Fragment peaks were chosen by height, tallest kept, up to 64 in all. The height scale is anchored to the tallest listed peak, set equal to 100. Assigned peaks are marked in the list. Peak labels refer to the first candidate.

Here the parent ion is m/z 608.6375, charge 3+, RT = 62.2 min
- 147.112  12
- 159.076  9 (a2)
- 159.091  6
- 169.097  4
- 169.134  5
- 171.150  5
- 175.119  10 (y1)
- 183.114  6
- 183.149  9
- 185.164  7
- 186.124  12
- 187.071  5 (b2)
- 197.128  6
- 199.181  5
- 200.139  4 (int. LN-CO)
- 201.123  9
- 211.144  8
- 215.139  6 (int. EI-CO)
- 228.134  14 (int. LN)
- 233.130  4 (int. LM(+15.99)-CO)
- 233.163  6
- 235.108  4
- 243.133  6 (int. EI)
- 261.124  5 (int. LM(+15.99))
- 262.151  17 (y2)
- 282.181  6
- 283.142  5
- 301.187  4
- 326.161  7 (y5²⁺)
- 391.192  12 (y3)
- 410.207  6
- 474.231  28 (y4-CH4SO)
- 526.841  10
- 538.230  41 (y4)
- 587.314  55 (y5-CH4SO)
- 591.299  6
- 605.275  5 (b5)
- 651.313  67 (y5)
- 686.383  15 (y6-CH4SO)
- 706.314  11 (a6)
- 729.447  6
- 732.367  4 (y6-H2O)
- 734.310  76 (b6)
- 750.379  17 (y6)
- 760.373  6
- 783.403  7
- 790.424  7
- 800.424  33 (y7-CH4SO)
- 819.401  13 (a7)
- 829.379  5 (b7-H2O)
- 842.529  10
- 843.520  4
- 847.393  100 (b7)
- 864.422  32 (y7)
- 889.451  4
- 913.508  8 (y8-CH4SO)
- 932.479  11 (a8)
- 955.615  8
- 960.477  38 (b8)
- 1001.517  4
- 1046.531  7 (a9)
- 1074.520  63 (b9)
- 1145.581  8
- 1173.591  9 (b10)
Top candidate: DAFRDEILNVLM(+15.99)Q(+0.98)SR
Est. probability: 99%
Alternatives: none close
PTMs: oxidation on M12 and deamidation on Q13
Chemical formula: C77H126N22O27S
Precursor mass error: +1.3 ppm
Matched intensity: 78%
Cleavages seen: 11 of 14
Neutral mass: 1822.891 Da
Stretches of unproven order: D1-A2, F3-D5

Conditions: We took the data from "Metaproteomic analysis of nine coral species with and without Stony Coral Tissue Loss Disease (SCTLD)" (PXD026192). Experimental condition: organism: Meandrina meandrites; material: coral nubbin (tissue with skeleton). Digestion was done with trypsin. The instrument used was Orbitrap Fusion Lumos.